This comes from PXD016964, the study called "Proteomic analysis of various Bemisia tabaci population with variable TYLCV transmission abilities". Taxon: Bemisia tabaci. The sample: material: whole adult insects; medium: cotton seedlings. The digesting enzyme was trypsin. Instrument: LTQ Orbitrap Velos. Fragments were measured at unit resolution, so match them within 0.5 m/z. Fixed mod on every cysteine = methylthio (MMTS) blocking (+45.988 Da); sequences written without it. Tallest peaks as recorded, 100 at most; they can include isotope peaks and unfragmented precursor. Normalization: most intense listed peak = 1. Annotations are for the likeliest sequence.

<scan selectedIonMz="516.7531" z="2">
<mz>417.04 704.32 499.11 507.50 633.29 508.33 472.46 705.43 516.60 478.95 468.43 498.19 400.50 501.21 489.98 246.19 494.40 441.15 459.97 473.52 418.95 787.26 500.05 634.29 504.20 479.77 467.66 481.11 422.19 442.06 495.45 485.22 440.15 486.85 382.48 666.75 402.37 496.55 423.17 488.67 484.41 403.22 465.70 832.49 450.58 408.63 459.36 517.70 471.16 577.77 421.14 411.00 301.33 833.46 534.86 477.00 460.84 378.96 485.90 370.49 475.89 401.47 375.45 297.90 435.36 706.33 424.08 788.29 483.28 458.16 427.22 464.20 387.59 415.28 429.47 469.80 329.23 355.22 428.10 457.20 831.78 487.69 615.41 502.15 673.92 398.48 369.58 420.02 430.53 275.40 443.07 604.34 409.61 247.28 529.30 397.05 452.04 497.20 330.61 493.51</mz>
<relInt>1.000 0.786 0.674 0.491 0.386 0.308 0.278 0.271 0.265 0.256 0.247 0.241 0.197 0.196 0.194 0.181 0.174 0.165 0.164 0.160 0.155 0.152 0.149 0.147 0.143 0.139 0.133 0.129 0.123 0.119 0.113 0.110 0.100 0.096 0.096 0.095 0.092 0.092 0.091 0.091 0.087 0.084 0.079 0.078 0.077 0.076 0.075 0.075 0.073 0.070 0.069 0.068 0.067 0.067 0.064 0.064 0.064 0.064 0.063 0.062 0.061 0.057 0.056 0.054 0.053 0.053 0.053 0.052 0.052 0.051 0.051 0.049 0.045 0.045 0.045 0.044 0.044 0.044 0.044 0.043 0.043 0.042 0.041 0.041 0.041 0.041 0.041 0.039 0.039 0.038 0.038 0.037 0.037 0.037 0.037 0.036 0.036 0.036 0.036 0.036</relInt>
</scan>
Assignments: y2 +AR at 246.19; y4 +EE at 504.20; y5 +E at 633.29; y6 +A at 704.32; y7 +K at 832.49; y7(2+) at 417.04; b3 +AEK at 329.23; b5 +AE at 529.30; b7 +EE at 787.26; p-H2O(2+) at 507.50; y5 13C at 634.29; y6 13C at 705.43; b7 13C at 788.29
First choice: AEKAEEEAR 0.99
Modified residues: none | Elemental formula: C41H69N13O18 | Bond coverage: 5 of 8 | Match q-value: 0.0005 | Order taken from the database: A1-E2, A8-R9